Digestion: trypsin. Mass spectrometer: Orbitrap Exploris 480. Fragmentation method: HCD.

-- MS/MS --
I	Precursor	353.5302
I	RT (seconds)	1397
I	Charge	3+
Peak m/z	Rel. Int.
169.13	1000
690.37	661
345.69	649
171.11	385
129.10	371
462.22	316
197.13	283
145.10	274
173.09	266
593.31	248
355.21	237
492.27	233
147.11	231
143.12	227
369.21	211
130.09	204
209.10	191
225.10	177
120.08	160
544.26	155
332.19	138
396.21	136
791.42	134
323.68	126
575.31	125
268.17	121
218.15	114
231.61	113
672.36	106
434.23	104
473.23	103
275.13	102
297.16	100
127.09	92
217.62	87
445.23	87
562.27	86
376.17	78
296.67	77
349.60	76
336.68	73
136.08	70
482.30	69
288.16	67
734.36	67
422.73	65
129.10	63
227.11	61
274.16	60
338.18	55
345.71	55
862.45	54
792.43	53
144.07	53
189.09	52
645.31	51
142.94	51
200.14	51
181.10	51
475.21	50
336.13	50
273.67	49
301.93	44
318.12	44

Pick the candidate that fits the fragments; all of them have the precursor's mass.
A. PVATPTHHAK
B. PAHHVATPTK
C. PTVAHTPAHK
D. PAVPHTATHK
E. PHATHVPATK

Option A, PVATPTHHAK. Match counts for b and y ions: 14 for A, 1 for B, 5 for C, 4 for D and 2 for E.

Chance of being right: 0.99
Peak identities: {"y1": 147.11, "y2": 218.15, "y3": 355.21, "y4": 492.27, "y5": 593.31, "y5 2+": 297.16, "y6": 690.37, "y6 2+": 345.69, "y7": 791.42, "y7 2+": 396.21, "y8": 862.45, "b2": 197.13, "b3": 268.17, "b4": 369.21, "y1-H2O": 129.10, "y1-NH3": 130.09, "y2-H2O": 200.14, "y3-NH3": 338.18, "y5-H2O": 575.31, "y5-H2O 2+": 288.16, "y6-H2O": 672.36, "y6-H2O 2+": 336.68, "y8-H2O 2+": 422.73, "a2": 169.13, "VA-CO internal": 143.12, "AT-CO internal": 145.10, "VA internal": 171.11, "AT internal": 173.09, "HA internal": 209.10, "HH internal": 275.13, "THH internal": 376.17, "PTHH internal": 473.23, "PTHHA internal": 544.26}